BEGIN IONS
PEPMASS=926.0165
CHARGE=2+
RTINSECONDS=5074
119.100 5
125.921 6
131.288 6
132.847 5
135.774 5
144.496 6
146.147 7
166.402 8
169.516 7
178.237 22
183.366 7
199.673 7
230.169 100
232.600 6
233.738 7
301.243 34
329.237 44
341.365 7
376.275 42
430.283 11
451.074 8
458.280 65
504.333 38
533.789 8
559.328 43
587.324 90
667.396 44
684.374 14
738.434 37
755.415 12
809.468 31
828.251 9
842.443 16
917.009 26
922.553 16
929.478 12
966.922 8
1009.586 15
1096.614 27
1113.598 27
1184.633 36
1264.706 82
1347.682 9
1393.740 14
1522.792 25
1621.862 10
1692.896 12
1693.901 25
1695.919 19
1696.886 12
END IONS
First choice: [TMT6plex]-VEEPASSLAAYQK[TMT6plex]
Estimated confidence: 0.99
Calculated mass: 1850.0191 Da | Error: -0.4 ppm | Explained intensity: 80% | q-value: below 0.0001 | From protein: Ankyrin 3 (ANK3, A0ABI7YPN3) | Position in protein: 4406-4418 | Organism: Felis catus | Stretches of unproven order: none
Annotated peaks: intact tag 230.169, a1 301.243, b1 329.237, y1 376.275, a2 430.283, b2 458.280, y2 504.333, a3 559.328, b3 587.324, y3 667.396, b4 684.374, y4 738.434, b5 755.415, y5 809.468, b6 842.443, p-H2O++ 917.009, y6 922.553, b7 929.478, y7 1009.586, y8 1096.614, b9 1113.598, b10 1184.633, y10 1264.706, y11 1393.740, y12 1522.792

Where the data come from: Organism(s): Felis catus. enzyme=trypsin. Spectrometer: Orbitrap Fusion Lumos.